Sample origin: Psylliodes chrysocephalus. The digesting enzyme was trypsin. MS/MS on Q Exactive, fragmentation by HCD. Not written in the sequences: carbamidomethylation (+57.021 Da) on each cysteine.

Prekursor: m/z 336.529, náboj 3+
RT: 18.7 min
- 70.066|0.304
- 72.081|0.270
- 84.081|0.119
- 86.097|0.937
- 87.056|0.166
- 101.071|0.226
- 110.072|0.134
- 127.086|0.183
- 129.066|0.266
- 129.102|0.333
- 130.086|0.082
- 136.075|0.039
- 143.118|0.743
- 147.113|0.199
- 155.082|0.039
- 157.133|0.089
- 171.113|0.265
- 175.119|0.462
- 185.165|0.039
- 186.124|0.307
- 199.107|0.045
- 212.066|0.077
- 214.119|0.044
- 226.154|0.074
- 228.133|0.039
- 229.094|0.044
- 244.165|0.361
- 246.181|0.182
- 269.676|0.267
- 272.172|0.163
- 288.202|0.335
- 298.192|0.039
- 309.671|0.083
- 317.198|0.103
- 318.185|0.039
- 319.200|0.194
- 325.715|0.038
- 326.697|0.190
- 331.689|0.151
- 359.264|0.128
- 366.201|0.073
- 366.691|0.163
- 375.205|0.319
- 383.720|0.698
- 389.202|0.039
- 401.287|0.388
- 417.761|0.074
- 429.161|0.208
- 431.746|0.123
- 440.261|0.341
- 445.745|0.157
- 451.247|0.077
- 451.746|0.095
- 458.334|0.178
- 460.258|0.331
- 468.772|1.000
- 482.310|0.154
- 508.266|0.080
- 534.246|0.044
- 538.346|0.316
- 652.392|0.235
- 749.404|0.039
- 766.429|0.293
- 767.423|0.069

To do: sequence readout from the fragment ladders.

Given a precursor m/z of 336.529 and a charge of 3+, the neutral mass equals 1006.565 Da.

Starting from water plus a proton (19.018), the y series reads from the C-terminus:
y1 175.119: +156.101 = R
y2 288.202: +113.083 = L/I
y3 401.287: +113.085 = L/I
y4 538.346: +137.059 = H
y5 652.392: +114.046 = N
y6 766.429: +114.037 = N
End of the y ladder to MH+: 241.14 = a gap consistent with L/I + Q

From these steps alone: [241.14]NNHLLR. Leu and Ile weigh the same, so both are written L.

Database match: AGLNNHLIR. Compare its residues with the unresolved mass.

AGL accounts for the 241.14 gap (calc. 241.143).
Calculated mass 1006.567 Da; observed 1006.565 Da.

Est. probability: 99%
Fragment assignments:
* 468.77 = y8(2+)
* 86.10 = imm(L/I)
* 143.12 = int GL-28
* 383.72 = y6(2+)
* 175.12 = y1
* 401.29 = y3
* 440.26 = y7(2+)
* 288.20 = y2
* 460.26 = y8-17(2+)
* 375.21 = y6-17(2+)
* 538.35 = y4
* 766.43 = y6
* 269.68 = y4(2+)
* 129.07 = b2
* 171.11 = int GL
* 652.39 = y5
* 101.07 = a2
* 326.70 = y5(2+)
* 87.06 = imm(N)
* 110.07 = imm(H)
* 431.75 = y7-17(2+)
* 229.09 = int NN
* 318.19 = y5-17(2+)
* 228.13 = int LN
* 749.40 = y6-17